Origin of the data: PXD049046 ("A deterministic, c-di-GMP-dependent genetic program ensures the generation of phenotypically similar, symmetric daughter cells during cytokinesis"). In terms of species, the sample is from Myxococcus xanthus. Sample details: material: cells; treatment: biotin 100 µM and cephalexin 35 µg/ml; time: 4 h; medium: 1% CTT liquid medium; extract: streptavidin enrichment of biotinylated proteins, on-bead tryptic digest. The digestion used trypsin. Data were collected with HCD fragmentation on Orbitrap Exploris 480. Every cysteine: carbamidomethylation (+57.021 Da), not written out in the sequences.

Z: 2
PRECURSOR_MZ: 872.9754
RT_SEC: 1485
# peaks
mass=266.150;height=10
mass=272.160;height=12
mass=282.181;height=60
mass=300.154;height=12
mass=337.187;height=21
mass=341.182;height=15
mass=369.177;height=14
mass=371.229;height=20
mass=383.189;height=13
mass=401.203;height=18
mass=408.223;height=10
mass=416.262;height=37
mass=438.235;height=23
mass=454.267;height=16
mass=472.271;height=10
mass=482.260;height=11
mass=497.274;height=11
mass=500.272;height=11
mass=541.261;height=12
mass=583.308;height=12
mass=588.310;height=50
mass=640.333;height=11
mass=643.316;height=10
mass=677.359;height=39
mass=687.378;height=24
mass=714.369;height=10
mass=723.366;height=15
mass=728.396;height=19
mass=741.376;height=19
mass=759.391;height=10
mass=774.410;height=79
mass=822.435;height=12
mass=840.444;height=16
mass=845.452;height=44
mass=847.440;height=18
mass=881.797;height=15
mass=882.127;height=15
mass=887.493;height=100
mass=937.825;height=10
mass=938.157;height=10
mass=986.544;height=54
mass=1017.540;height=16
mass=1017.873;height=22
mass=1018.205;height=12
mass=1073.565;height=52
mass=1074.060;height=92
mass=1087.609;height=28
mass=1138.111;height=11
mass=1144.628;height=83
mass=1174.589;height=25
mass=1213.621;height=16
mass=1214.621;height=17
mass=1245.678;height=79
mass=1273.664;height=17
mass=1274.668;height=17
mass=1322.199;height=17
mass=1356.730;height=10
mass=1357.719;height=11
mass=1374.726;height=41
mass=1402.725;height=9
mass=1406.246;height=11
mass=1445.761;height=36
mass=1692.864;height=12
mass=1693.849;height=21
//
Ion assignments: {"internal TVA": 272.160, "b3-H2O": 282.181, "internal VAE": 300.154, "b4": 371.229, "internal TVAE": 401.203, "y4": 416.262, "b5-H2O": 482.260, "b5": 500.272, "b6-H2O": 583.308, "y6": 588.310, "b7-H2O": 640.333, "y7": 687.378, "b8-H2O": 741.376, "b8": 759.391, "y8": 774.410, "b9-H2O": 840.444, "y9": 887.493, "y11": 1087.609, "y12": 1144.628, "y13": 1245.678, "y14": 1374.726, "y15": 1445.761}
Top candidate: VTVAETGTVLSVGDGIAR
Confidence: 99%
Formula: C74H129N21O27; Monoisotopic mass: 1743.9367 Da; Mass error: -0.2 ppm; Bond coverage: 11 of 17; Protein: ATP synthase subunit alpha (atpA, Q07405); Location: 23-40; Neutral mass: 1743.936 Da; Order not fixed by the main ion series: V1-V3, G13-D14, G15-R18